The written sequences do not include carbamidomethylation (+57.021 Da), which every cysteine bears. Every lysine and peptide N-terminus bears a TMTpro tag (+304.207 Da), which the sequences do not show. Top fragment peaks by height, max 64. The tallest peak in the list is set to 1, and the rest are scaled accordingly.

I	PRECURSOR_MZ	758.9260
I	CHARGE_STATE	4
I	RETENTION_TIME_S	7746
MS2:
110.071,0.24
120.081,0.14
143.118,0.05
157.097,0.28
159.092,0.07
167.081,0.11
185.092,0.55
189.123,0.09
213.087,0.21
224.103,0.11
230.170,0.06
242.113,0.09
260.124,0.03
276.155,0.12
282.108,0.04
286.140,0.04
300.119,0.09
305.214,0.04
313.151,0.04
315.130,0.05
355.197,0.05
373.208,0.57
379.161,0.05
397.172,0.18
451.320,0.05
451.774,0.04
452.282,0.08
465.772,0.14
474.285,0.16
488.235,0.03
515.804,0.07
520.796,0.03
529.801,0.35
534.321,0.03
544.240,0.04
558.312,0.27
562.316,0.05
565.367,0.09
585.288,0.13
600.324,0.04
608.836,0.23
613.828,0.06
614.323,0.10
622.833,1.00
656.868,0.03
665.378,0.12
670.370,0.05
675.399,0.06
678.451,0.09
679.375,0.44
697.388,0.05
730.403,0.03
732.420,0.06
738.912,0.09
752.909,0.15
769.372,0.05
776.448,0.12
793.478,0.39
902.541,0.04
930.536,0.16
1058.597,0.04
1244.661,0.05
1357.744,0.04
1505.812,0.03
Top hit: EQLTPSQIMSLEKEIMDK
Certainty: 90%
Modified residues: only the fixed ones; Elemental formula: C114[13C]21H229N25[15N]6O41S2; Protein match: Transcription factor A, mitochondrial (TFAM, Q00059); Protein's organism: Homo sapiens; Observed mass: 3031.675 Da; Order not fixed by the main ion series: E1-Q2, P5-I15, M16-D17
Explained peaks: 305.214 = tag ion | 451.320 = y(1) | 534.321 = a(2) | 562.316 = b(2) | 675.399 = b(3) | 679.375 = y(3)-H2O | 697.388 = y(3) | 776.448 = b(4)

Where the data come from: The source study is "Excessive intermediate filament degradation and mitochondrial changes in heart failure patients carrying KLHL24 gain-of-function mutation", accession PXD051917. Sample from Homo sapiens. The peptides result from digestion with trypsin. Acquisition details: instrument Orbitrap Exploris 480, fragmentation HCD.